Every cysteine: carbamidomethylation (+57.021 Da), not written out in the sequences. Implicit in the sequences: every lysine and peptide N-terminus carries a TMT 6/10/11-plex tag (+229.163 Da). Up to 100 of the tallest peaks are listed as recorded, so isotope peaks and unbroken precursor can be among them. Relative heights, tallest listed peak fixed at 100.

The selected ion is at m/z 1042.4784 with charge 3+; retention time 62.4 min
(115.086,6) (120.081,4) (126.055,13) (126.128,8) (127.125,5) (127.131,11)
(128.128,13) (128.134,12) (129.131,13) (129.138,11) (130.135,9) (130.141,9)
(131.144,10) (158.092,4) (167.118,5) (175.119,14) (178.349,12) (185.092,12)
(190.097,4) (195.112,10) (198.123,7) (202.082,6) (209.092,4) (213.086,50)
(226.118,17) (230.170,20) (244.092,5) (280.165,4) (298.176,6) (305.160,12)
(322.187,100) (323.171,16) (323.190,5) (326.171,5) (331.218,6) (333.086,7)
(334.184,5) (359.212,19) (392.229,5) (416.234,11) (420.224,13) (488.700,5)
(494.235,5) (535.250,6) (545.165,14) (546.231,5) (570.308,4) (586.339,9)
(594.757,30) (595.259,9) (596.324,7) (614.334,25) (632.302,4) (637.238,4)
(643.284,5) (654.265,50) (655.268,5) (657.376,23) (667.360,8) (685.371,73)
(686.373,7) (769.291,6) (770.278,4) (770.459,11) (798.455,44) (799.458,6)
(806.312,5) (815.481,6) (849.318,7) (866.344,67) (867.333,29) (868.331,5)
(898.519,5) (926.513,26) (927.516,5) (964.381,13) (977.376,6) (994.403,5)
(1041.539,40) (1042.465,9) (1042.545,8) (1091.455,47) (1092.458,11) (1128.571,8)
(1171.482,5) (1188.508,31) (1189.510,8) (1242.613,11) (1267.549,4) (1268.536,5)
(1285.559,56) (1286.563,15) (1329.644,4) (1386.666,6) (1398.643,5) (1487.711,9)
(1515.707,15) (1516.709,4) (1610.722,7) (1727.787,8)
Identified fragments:
- 175.12: y1 +R
- 322.19: y2 +F
- 494.24: y4 +GD
- 654.27: y5 +C
- 769.29: y6 +D
- 866.34: y7 +P
- 994.40: y8 +Q
- 1091.46: y9 +P
- 546.23: y9^2+
- 1188.51: y10 +P
- 594.76: y10^2+
- 1285.56: y11 +P
- 643.28: y11^2+
- 1398.64: y12 +I
- 1610.72: y14 +PD
- 359.21: b1 +E
- 416.23: b2 +G
- 614.33: b4 +PT
- 685.37: b5 +A
- 798.46: b6 +L
- 926.51: b7 +Q
- 1128.57: b9 +DS
- 1242.61: b10 +N
- 1329.64: b11 +S
- 1386.67: b12 +G
- 1515.71: b13 +E
- 1727.79: b15 +PD
- 158.09: y1-NH3
- 305.16: y2-NH3
- 637.24: y5-NH3
- 849.32: y7-NH3
- 977.38: y8-NH3
- 488.70: y8-H2O^2+
- 1171.48: y10-NH3
- 1267.55: y11-H2O
- 1268.54: y11-NH3
- 596.32: b4-H2O
- 667.36: b5-H2O
- 331.22: a1
- 586.34: a4
- 657.38: a5
- 770.46: a6
- 898.52: a7
- 1487.71: a13
- 167.12: internal PP-CO
- 185.09: internal PD-CO
- 195.11: internal PP
- 198.12: internal PQ-CO
- 202.08: internal SN
- 213.09: internal PD
- 226.12: internal PQ
- 244.09: internal QD
- 323.17: internal PPQ
- 326.17: internal PDI
- 333.09: internal DCG
- 420.22: internal PPPQ
- 535.25: internal PPQPD
- 545.17: internal PDCGD
- 632.30: internal PPPQPD
- 120.08: immonium F
- 230.17: tag ion
- 126.13: tag reporter
- 127.13: tag reporter
- 127.13: tag reporter
- 128.13: tag reporter
- 128.13: tag reporter
- 129.13: tag reporter
- 129.14: tag reporter
- 130.14: tag reporter
- 130.14: tag reporter
- 131.14: tag reporter
- 323.19: y2 M+1
- 595.26: y10^2+ M+1
- 655.27: y5 M+1
- 686.37: b5 M+1
- 799.46: b6 M+1
- 927.52: b7 M+1
- 1092.46: y9 M+1
- 1189.51: y10 M+1
- 1286.56: y11 M+1
- 1516.71: b13 M+1
First choice: EGPTALQDSNSGEPDIPPPQPDCGDFR, high
PTMs: only the fixed ones | Calculated monoisotopic mass: 3124.4247 Da | Precursor error: -3.6 ppm | Matched intensity: 87% | Backbone bonds with an ion: 22 of 26 | Source protein: Kanadaptin (SLC4A1AP, Q9BWU0) | Position in protein: 49-75 | Organism: Homo sapiens | Order taken from the database: P3-T4, D8-S9, P14-D15, G24-D25

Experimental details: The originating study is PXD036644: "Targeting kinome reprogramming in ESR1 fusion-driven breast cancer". The study covers Homo sapiens and Mus musculus. Sample details: material: patient-derived xenograft tumor; clinical group: ER-positive breast cancer; fraction: 04. The digesting enzyme was trypsin. These are HCD spectra acquired on LTQ Orbitrap.